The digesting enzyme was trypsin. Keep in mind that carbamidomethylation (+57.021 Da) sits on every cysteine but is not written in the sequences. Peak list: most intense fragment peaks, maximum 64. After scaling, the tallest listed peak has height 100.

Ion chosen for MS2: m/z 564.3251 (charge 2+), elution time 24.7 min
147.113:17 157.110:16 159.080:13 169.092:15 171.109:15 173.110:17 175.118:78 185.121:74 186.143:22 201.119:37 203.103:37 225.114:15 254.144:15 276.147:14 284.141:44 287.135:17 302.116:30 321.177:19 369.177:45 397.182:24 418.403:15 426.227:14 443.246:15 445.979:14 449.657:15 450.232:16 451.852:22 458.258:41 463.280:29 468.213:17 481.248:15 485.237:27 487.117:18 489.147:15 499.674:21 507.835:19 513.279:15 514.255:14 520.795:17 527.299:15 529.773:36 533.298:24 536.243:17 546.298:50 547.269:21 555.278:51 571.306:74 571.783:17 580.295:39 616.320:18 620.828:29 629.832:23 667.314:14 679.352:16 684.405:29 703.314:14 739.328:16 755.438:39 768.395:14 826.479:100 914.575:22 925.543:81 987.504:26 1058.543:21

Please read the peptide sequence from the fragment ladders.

The precursor ion (m/z 564.3251, charge 2+) has a neutral mass of 1126.636 Da.

With water plus a proton (19.018) as the starting point, the y ladder from the C-terminus reads:
y1 147.113: +128.095 = K
y3 321.177: +174.064 = tentatively S + S
y ion 684.405: +363.228 = an open gap
y ion 755.438: +71.033 = A
y ion 826.479: +71.041 = A
y ion 925.543: +99.064 = V
What remains between the final y ion and the whole peptide (MH+)? 202.10 = tentatively T + T

These steps get as far as [202.10 Da]VAA[363.228 Da][174.064 Da]K, leaving the gaps open.

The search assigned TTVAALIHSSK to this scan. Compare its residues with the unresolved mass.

The gap of 202.10 is TT, calculated 202.095.
The gap of 363.228 is LIH, calculated 363.227.
The gap of 174.064 is SS, calculated 174.064.
The peptide's calculated mass is 1126.635 Da.

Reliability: 99%
What each peak is:
826.479 y8
925.543 y9
755.438 y7
203.103 b2
463.280 y9++
684.405 y6
321.177 y3
147.113 y1